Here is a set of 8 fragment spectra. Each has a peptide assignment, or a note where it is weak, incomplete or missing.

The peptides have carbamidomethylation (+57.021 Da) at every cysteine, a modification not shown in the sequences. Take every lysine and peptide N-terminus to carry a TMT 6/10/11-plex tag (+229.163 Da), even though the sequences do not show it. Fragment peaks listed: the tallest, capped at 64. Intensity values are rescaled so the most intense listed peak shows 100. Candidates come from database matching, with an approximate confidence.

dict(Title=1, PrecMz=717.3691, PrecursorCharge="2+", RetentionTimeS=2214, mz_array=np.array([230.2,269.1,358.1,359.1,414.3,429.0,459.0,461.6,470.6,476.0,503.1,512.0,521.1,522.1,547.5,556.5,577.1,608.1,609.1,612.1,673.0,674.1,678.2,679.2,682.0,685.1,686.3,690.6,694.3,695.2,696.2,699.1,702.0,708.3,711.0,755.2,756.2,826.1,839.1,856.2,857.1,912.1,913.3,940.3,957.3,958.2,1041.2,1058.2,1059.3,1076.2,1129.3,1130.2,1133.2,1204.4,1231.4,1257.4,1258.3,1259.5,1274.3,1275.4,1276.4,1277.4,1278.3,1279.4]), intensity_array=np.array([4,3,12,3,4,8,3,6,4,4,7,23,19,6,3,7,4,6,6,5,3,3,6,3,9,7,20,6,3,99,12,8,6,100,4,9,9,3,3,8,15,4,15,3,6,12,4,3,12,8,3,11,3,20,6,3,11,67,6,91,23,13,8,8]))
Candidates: none found
Neutral mass: 1432.724 Da

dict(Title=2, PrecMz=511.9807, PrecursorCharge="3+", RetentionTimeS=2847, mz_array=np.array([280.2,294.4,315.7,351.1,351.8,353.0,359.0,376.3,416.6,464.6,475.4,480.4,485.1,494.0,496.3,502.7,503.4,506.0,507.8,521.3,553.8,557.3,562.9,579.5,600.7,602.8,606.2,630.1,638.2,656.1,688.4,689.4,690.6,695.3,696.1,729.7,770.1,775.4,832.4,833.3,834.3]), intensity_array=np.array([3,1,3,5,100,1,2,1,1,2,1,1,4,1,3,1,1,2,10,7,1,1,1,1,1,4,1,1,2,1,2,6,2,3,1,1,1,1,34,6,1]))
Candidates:
1) KDPEMVK	60%
Neutral mass: 1532.920 Da
Fragment annotation: [(351.8, "b(2)^2"), (464.6, "b(4)^2"), (506.0, "parent-H2O^3"), (521.3, "b(5)-H2O^2"), (832.4, "y(5)"), (833.3, "y(5) isotope")]

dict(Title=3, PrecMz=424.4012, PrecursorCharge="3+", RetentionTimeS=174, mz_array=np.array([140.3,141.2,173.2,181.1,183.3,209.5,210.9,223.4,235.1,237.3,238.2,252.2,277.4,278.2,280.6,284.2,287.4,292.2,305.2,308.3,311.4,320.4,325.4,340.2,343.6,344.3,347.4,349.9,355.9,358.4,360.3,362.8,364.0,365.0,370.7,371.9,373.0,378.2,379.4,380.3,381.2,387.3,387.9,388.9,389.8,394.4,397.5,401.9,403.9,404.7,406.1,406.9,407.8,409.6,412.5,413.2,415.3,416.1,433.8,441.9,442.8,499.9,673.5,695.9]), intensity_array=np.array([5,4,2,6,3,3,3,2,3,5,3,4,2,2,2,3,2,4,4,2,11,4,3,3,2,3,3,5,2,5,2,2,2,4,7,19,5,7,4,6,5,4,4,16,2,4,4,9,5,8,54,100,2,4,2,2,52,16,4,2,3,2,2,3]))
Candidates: not identified
Neutral mass: 1270.182 Da

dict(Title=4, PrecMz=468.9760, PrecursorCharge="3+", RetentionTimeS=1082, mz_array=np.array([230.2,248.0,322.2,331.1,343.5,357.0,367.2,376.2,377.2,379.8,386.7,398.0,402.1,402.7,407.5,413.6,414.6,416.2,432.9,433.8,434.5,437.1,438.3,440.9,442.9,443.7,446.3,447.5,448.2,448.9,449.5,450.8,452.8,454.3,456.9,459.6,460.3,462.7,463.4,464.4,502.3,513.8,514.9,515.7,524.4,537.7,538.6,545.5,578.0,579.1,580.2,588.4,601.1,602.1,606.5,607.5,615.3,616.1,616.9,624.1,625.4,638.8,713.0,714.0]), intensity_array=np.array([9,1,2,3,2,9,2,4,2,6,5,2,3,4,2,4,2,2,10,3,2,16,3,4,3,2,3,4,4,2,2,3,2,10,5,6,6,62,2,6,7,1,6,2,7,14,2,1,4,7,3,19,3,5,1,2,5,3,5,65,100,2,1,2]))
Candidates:
1) TAGAAAKK	85%
Modifications: only the fixed ones
Mass error: -0.5 ppm
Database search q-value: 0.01
Neutral mass: 1403.906 Da
Fragment annotation: [(230.2, "b(3)^2"), (376.2, "y(1)"), (537.7, "y(7)^2")]

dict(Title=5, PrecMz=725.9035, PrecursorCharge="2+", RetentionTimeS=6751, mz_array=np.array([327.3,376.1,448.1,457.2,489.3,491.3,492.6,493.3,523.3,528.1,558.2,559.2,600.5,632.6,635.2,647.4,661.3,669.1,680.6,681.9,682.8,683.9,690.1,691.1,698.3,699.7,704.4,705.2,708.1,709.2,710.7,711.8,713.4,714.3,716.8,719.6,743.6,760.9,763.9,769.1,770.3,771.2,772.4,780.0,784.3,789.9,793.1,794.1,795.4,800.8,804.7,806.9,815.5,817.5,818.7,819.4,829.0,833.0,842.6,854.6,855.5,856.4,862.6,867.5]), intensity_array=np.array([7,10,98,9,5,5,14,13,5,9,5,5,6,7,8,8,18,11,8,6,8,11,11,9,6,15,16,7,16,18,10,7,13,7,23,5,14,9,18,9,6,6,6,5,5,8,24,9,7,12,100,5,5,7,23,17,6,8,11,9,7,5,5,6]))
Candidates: no confident match
Neutral mass: 1449.792 Da

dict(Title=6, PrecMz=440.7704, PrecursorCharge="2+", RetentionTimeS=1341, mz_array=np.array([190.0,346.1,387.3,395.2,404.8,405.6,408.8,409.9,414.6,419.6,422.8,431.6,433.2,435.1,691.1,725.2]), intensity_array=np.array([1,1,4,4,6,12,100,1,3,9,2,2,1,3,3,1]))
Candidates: unidentified
Neutral mass: 879.526 Da

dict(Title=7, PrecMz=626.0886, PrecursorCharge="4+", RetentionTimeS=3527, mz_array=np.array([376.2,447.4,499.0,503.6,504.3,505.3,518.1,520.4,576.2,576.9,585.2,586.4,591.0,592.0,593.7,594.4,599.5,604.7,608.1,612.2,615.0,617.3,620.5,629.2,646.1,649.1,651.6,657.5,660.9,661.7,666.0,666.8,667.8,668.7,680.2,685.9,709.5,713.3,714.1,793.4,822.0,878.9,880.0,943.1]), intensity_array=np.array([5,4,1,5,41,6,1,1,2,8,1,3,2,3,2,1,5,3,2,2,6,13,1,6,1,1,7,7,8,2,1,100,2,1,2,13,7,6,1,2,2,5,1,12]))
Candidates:
1) QIGASNRQIMASNRQIGASNR	80%
Neutral mass: 2500.325 Da
Fragment annotation: [(376.2, "y(3)"), (447.4, "y(4)"), (504.3, "y(5)"), (505.3, "y(5) isotope"), (617.3, "y(6)"), (660.9, "b(16)-H2O^3"), (666.8, "b(16)^3"), (685.9, "b(17)^3"), (943.1, "b(15)^2 or y(17)-H2O^2")]

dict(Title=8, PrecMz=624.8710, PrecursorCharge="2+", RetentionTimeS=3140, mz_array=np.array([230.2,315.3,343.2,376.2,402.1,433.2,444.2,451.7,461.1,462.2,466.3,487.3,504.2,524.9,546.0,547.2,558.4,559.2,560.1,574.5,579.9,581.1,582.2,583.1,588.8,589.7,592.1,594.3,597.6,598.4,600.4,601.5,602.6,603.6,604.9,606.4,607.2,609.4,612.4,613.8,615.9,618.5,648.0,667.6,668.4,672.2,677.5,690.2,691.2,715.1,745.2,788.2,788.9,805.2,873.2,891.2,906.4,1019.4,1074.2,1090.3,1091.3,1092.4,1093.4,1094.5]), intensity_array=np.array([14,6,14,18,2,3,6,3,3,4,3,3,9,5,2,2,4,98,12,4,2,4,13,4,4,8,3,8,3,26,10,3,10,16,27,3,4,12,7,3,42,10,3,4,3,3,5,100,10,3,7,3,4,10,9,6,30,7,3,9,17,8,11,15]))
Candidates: no peptide assigned
Neutral mass: 1247.727 Da

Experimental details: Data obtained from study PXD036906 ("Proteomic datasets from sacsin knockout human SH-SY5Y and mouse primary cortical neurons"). Sample from Mus musculus. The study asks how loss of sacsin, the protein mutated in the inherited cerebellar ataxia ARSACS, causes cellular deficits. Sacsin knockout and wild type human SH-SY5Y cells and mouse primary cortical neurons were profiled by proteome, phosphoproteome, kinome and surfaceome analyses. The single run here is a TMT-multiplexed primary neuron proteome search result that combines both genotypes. For digestion, trypsin was used. Method used for fragmentation: CID. The fragment scans are low resolution (about ±0.5 m/z).